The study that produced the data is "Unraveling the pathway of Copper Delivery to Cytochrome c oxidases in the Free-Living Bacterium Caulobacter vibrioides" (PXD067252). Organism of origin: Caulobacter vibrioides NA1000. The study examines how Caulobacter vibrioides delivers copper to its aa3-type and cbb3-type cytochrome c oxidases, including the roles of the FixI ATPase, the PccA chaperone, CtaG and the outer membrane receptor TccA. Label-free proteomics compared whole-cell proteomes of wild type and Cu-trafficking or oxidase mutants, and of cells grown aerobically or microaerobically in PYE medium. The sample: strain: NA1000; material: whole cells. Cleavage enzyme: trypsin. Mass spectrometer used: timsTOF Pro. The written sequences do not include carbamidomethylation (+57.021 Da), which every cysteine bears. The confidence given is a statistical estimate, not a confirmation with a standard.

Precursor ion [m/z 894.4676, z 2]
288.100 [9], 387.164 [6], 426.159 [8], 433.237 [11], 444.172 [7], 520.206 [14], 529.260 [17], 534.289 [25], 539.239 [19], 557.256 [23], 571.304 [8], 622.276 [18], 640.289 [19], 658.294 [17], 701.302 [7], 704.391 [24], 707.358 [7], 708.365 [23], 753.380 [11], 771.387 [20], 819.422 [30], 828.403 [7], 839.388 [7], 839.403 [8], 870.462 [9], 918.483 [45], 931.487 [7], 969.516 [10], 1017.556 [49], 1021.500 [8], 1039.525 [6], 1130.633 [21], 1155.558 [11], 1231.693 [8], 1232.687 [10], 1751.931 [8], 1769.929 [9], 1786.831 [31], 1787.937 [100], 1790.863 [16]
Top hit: EAGGELTLVVDGLTTQGK (confidence 0.99)
Mods: none
Molecular formula: C76H130N20O29
Monoisotopic mass: 1786.9313 Da
Precursor mass error: -5.9 ppm
Intensity explained: 70%
Protein match: Endodeoxyribonuclease RusA (rusA, A0A0H3C8F8)
Position in protein: 33-50
Organism: Caulobacter vibrioides
Residues the ladder does not order: E1-E5, G12-L13, T15-K18
Labelled peaks: {"y4": 433.24, "y5": 534.29, "y7": 704.39, "y8": 819.42, "y9": 918.48, "y10": 1017.56, "y11": 1130.63, "y12": 1231.69, "b5": 444.17, "b6": 557.26, "b7": 658.29, "b8": 771.39, "b9": 870.46, "b10": 969.52, "b5-H2O": 426.16, "b6-H2O": 539.24, "b7-H2O": 640.29, "b8-H2O": 753.38, "a6": 529.26, "p": 1787.94, "y12 13C": 1232.69}